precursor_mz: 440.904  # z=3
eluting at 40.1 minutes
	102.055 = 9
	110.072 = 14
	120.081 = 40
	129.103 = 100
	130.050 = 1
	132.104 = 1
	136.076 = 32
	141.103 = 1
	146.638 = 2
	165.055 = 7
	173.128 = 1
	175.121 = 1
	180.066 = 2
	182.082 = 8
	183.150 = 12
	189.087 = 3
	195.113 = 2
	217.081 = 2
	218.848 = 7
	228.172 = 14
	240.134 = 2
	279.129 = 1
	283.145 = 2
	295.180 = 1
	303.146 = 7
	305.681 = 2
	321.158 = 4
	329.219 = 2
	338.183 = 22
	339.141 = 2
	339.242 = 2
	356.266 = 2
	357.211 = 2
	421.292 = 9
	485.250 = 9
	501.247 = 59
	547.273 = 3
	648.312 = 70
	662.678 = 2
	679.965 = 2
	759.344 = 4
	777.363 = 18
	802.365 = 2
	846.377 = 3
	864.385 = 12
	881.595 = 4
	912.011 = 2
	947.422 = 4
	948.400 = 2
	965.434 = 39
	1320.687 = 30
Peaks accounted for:
y_1 182.082
y_2 338.183
y_3 501.247
y_4 648.312
y_5 777.363
y_6 864.385
y_7 965.434
y_8++ 547.273
b_2 228.172
b_3 356.266
y_2-NH3 321.158
y_5-H2O 759.344
y_6-H2O 846.377
y_7-H2O 947.422
y_7-NH3 948.400
b_3-NH3 339.242
int TS 189.087
int SE 217.081
int VKT 329.219
imm E 102.055
imm F 120.081
imm Y 136.076
Suggested sequence: KVKTSEFYRY
Confidence in the match: near certain
PTMs: none; Bonds covered: 8 of 9; Protein match: Kelch-like protein 15 (KLHL15, Q96M94); Organism: Homo sapiens; Observed mass: 1319.690 Da

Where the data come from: Species sampled: Homo sapiens. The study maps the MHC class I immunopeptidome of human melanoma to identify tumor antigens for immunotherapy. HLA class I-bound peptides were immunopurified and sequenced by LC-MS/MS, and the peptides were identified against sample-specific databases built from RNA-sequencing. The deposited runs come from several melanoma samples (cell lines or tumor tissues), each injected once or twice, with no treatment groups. Keep in mind that nobody digested this sample with a protease before measuring it. Measured on orbitrap.